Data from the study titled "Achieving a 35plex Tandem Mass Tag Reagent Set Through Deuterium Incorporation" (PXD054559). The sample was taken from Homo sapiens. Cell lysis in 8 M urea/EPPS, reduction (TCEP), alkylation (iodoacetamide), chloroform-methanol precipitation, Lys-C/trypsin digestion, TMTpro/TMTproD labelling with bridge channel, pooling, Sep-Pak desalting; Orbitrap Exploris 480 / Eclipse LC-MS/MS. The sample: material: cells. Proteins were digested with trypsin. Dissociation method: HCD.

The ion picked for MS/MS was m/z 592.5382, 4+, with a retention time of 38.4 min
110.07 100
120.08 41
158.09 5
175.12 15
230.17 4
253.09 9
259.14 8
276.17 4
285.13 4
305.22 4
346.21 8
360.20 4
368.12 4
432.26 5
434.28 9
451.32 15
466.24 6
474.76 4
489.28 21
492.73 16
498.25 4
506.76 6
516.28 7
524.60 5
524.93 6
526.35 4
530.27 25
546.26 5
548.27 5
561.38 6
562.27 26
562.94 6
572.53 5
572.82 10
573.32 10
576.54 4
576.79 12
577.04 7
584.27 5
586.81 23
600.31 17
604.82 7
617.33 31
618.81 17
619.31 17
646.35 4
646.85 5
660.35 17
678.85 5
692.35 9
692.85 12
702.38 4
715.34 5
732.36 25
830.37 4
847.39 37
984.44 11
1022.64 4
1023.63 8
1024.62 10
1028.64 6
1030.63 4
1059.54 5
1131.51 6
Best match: (tmtpro)-REEM(ox)EQLFHDDQGGVTR - 99%
Theoretical neutral mass: 2366.1246 Da
Error: -0.4 ppm
Matched intensity: 65%
Backbone bonds with an ion: 12 of 16
Protein: Thyroid receptor-interacting protein 11 (TRIP11, Q15643)
Location: 1814-1830
Species: Homo sapiens
Measured neutral mass: 2366.124 Da
Fragment assignments: 110.07 H immonium; 120.08 F immonium; 847.39 y8; 617.33 y6; 562.27 b6(2+); 732.36 y7; 489.28 y5; 619.31 b7(2+) iso1; 600.31 y6-17; 618.81 b7(2+); 492.73 y9(2+); 175.12 y1; 692.85 b8(2+) iso1; 984.44 y9; 253.09 internal-HD; 692.35 b8(2+); 259.14 y2-17; 1131.51 y10; 584.27 b11(3+); 1059.54 b6-64; 158.09 y1-17; 715.34 y7-17; 432.26 y4; 368.12 internal-HDD; 498.25 b5(2+); 360.20 b3(2+); 276.17 y2; 305.22 tag ion; 576.54 parent-64(4+); 702.38 b3-17; 830.37 y8-17; 285.13 internal-FH